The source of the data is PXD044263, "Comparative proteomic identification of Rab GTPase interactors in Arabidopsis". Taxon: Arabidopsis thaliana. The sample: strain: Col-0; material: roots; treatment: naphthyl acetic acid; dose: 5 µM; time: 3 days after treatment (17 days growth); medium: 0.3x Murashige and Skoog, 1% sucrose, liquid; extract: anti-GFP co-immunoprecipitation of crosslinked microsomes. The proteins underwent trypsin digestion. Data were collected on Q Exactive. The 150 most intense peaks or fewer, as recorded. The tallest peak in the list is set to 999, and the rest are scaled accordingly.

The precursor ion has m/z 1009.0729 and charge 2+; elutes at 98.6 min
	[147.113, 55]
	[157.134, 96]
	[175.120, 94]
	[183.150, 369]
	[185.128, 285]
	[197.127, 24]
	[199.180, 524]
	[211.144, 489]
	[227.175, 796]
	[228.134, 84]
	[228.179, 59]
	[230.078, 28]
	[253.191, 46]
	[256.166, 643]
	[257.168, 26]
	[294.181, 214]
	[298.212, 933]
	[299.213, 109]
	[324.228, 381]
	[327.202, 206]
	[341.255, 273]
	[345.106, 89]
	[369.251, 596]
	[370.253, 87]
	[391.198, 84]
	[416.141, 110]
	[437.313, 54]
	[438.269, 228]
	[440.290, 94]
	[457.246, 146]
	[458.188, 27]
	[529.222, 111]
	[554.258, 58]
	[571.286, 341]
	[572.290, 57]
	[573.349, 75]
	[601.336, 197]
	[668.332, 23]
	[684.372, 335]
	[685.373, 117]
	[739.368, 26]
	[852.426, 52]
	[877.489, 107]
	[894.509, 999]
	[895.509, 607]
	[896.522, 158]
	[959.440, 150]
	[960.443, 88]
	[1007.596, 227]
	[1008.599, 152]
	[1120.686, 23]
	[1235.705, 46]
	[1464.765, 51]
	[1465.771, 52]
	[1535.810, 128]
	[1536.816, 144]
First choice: LLAAIANDDILPILNYFK
Posterior probability: 0.99
Intensity explained: 89% | Cleavages seen: 13 of 17 | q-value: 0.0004 | Observed mass: 2016.131 Da
Interpreted peaks: 147.113 is y1+, 157.134 is int LA-CO, 183.150 is int LP-CO, 185.128 is int LA, 199.180 is a2+, 211.144 is int LP, 227.175 is b2+, 228.134 is int LN, 228.179 is b2+ isotope, 230.078 is int ND, 256.166 is int LAA, 257.168 is int LAA isotope, 294.181 is y2+, 298.212 is b3+, 299.213 is b3+ isotope, 324.228 is int ILP, 327.202 is int AAIA, 341.255 is a4+, 345.106 is int NDD, 369.251 is b4+, 370.253 is b4+ isotope, 391.198 is int LNY, 416.141 is int ANDD, 437.313 is int ILPI, 438.269 is int PILN, 457.246 is y3+, 458.188 is int NDDI, 554.258 is y4-NH3+, 571.286 is y4+, 572.290 is y4+ isotope, 601.336 is int PILNY, 684.372 is y5+, 685.373 is y5+ isotope, 877.489 is y7-NH3+, 894.509 is y7+, 895.509 is y7+ isotope, 1120.686 is y9+, 1235.705 is y10+, 1464.765 is y12+, 1465.771 is y12+ isotope, 1535.810 is y13+, 1536.816 is y13+ isotope